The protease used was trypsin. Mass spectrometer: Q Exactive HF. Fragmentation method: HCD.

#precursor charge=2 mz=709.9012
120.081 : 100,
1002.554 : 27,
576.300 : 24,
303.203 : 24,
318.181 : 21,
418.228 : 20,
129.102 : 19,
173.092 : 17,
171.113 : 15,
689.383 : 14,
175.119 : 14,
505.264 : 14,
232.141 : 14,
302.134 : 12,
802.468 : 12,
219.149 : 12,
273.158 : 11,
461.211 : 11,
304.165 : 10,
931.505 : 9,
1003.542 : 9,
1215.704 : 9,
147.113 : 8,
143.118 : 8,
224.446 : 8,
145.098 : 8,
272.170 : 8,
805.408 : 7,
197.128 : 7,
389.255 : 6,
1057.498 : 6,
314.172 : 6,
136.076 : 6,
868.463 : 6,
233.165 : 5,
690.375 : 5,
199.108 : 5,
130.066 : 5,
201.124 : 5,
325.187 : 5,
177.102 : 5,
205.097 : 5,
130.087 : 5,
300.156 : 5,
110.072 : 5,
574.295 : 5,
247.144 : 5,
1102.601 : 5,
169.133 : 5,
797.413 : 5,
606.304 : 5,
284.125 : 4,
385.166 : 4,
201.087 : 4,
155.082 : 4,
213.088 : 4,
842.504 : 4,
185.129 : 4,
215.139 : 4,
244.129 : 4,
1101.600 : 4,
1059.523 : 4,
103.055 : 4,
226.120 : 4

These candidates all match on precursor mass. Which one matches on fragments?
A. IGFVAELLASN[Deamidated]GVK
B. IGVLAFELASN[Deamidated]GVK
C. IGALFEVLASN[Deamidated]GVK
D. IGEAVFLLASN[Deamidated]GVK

Best fit: A

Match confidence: confident, 99%
Identified fragments:
120.081	imm F
1002.554	y10+
576.300	y6+
303.203	y3+
318.181	b3+
418.228	y4+
129.102	y1-H2O+
173.092	AE-CO internal
171.113	b2+
689.383	y7+
505.264	y5+
802.468	y8+
219.149	FV-CO internal
304.165	GFV internal
931.505	y9+
147.113	y1+
143.118	a2+
314.172	AEL internal
177.102	GF-CO internal
205.097	GF internal
130.087	y1-NH3+
300.156	VAE internal
247.144	FV internal
201.087	AE internal
185.129	LA internal